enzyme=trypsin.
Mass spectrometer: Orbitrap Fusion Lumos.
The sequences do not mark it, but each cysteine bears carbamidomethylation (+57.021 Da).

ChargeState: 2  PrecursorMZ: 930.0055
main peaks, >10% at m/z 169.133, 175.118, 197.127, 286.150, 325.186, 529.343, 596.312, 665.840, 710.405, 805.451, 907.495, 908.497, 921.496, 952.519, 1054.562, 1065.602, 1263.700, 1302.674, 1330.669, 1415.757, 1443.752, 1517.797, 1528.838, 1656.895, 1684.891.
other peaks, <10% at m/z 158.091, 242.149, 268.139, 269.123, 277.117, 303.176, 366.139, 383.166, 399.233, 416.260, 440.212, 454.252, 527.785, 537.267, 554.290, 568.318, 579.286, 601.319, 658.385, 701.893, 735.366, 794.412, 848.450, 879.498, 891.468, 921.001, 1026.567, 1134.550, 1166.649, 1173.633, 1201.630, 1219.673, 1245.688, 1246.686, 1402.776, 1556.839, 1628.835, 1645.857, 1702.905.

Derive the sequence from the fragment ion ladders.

The precursor has m/z 930.0055 and charge 2+, which gives a neutral mass of 1857.996 Da.

With water plus a proton (19.018) as the starting point, the y ladder from the C-terminus reads:
y1 175.118: +156.100 = R
y2 303.176: +128.058 = Q
y3 416.260: +113.084 = L/I
y4 529.343: +113.083 = L/I
y5 658.385: +129.042 = E
y6 805.451: +147.066 = F
y7 952.519: +147.068 = F
y8 1065.602: +113.083 = L/I
y9 1166.649: +101.047 = T
y10 1263.700: +97.051 = P
Final y -> MH+: 595.30 = an open gap

The b ladder begins at 1.007 (a proton) and is read from the N-terminus:
b2 197.127: +196.120 = a gap (could be P + V, in either order)
b3 325.186: +128.059 = Q
b4 440.212: +115.026 = D
b5 596.312: +156.100 = R
b7 794.412: +198.100 = a gap (could be P + T, in either order)
b8 907.495: +113.083 = L/I
b9 1054.562: +147.067 = F
b10 1201.630: +147.068 = F
b11 1330.669: +129.039 = E
b12 1443.752: +113.083 = L/I
b13 1556.839: +113.087 = L/I
b14 1684.891: +128.052 = Q
What remains between the final b ion and the whole peptide (MH+, less water)? 156.10 = R

Sequence with mass gaps: [gap 196.120]QDRPTLFFELLQR. L = Leu or Ile.

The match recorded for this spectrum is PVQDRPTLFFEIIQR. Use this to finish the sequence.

PV weighs 196.121, for the gap of 196.120.
Its calculated mass is 1858.010 Da, and the precursor gives 1857.996.

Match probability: 99%
Annotation: y1-NH3 158.091 | a2 169.133 | y1 175.118 | b2 197.127 | int. IQ 242.149 | int. FE 277.117 | y2-NH3 286.150 | y2 303.176 | b3 325.186 | y3-NH3 399.233 | y3 416.260 | b4 440.212 | b8^2+ 454.252 | b9^2+ 527.785 | y4 529.343 | int. LFFE 537.267 | a5 568.318 | b5-NH3 579.286 | b5 596.312 | b10^2+ 601.319 | y5 658.385 | b11^2+ 665.840 | y11-NH3^2+ 701.893 | y11^2+ 710.405 | int. PTLFFE 735.366 | b7 794.412 | y6 805.451 | a8 879.498 | b8 907.495 | b8 iso1 908.497 | precursor-H2O^2+ 921.001 | precursor-NH3^2+ 921.496 | y7 952.519 | a9 1026.567 | b9 1054.562 | y8 1065.602 | y9 1166.649 | a10 1173.633 | b10 1201.630 | y10-H2O 1245.688 | y10-NH3 1246.686 | y10 1263.700 | a11 1302.674 | b11 1330.669 | y11-NH3 1402.776 | a12 1415.757 | b12 1443.752 | y12-NH3 1517.797 | a13 1528.838 | b13 1556.839 | y13-NH3 1645.857 | a14 1656.895 | b14 1684.891